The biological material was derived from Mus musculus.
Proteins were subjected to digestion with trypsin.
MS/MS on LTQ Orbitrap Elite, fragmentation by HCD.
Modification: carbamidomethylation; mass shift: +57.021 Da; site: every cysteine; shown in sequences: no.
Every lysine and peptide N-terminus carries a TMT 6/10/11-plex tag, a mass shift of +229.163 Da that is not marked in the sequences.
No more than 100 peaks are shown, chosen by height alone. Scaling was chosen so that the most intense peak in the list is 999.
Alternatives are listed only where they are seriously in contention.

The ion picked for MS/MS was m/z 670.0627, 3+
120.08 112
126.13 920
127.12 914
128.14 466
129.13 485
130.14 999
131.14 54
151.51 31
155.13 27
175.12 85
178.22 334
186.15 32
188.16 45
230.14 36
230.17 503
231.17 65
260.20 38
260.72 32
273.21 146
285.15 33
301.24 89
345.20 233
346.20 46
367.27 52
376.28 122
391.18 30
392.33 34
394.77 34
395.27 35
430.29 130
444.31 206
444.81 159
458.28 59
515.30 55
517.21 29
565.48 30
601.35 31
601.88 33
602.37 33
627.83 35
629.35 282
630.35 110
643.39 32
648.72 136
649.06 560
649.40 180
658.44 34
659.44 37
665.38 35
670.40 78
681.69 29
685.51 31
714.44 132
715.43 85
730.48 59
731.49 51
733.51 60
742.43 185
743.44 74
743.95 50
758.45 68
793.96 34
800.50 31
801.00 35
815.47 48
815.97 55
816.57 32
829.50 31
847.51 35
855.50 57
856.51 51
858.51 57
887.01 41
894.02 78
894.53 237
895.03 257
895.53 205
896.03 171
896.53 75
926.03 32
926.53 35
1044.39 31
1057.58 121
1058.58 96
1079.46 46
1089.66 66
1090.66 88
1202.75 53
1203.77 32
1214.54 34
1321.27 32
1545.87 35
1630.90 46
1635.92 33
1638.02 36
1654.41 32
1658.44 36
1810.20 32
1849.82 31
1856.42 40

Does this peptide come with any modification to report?
Yes. What should be reported: oxidation on M10.

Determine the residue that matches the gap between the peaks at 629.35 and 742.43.
Gap of 113.08 observed, consistent with residue mass 113.08 for leucine or isoleucine (L/I).

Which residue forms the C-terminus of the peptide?
K, lysine.

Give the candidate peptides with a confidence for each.
DIGNIISDAM(ox)KK 0.99

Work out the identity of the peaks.
376.28 = y1; 367.27 = y2++; 345.20 = b1; 458.28 = b2; 515.30 = b3; 629.35 = b4; 742.43 = b5; 855.50 = b6; 1057.58 = b8; 816.57 = y3-CH4SO; 1202.75 = y7-CH4SO; 430.29 = a2; 601.35 = a4; 714.44 = a5; 285.15 = internal IGN; 230.17 = cleaved tag; 126.13 = tag reporter; 127.12 = tag reporter; 128.14 = tag reporter; 129.13 = tag reporter; 130.14 = tag reporter; 131.14 = tag reporter; 231.17 = cleaved tag isotope; 346.20 = b1 isotope; 630.35 = b4 isotope; 743.44 = b5 isotope; 856.51 = b6 isotope; 1058.58 = b8 isotope

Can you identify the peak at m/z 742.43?
That's b5 at m/z 742.43, in other words the first 5 residues (DIGNI), charge 1+.

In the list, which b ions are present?
b1, b2, b3, b4, b5, b6 and b8.

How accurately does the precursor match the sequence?
A theoretical m/z of 670.0620 puts the error at +1.0 ppm.